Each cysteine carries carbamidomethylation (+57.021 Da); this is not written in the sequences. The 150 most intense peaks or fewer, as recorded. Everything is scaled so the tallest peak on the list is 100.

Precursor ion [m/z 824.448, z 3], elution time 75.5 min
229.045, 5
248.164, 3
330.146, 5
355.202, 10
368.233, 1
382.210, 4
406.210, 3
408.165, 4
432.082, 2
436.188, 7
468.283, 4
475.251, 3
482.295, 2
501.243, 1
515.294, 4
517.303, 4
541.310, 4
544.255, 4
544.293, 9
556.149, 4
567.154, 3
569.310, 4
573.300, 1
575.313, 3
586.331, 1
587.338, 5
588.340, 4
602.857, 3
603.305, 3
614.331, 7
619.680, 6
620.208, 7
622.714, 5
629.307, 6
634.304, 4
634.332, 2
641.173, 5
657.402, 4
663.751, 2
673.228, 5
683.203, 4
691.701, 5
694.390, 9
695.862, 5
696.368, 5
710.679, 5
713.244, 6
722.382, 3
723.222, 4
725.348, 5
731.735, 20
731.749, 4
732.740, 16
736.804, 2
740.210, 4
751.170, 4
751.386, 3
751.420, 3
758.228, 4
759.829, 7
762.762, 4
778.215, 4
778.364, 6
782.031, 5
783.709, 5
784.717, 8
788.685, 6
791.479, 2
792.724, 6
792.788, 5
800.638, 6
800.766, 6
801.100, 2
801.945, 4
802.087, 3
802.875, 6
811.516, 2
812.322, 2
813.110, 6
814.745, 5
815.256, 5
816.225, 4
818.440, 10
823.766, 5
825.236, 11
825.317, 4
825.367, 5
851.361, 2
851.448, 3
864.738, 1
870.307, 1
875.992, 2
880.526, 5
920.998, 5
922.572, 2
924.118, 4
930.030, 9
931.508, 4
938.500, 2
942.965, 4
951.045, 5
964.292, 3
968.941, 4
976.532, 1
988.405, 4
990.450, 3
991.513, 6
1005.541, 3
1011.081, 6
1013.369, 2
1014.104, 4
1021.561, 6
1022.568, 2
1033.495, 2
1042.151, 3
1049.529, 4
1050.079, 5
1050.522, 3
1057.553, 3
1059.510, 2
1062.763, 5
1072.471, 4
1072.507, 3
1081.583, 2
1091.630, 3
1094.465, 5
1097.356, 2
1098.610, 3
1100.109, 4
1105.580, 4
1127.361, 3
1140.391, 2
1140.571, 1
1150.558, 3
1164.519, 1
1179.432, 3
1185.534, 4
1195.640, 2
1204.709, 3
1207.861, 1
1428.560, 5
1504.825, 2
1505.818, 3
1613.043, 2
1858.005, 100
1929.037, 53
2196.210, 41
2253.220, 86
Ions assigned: [(575.313, "y5"), (722.382, "y6"), (1049.529, "y9"), (695.862, "y12++"), (801.945, "y14++"), (1858.005, "y17"), (1929.037, "y18"), (1021.561, "y19++"), (1050.079, "y20++"), (2196.210, "y21"), (1098.610, "y21++"), (732.740, "y21+++"), (2253.220, "y22"), (800.766, "y23+++"), (614.331, "b7"), (920.998, "y17-NH3++"), (851.448, "b10-H2O"), (751.420, "b16-H2O++"), (586.331, "a7"), (818.440, "p-H2O+++"), (468.283, "int PTGVI"), (696.368, "y12++ M+1"), (801.100, "y23+++ M+1")]
Best candidate: AFGPGLAPTGVIVNKPTEFTIDAR
Estimated confidence: very likely
Modified residues: none | Elemental formula: C113H179N29O33 | Share of listed intensity explained: 43% | Measured neutral mass: 2470.322 Da | Order not fixed by the main ion series: P8-G10, V11-I12, V13-K15, P16-E18, T20-R24

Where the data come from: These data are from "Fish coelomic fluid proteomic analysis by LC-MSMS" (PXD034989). Cleaved with trypsin. Instrument: timsTOF Pro.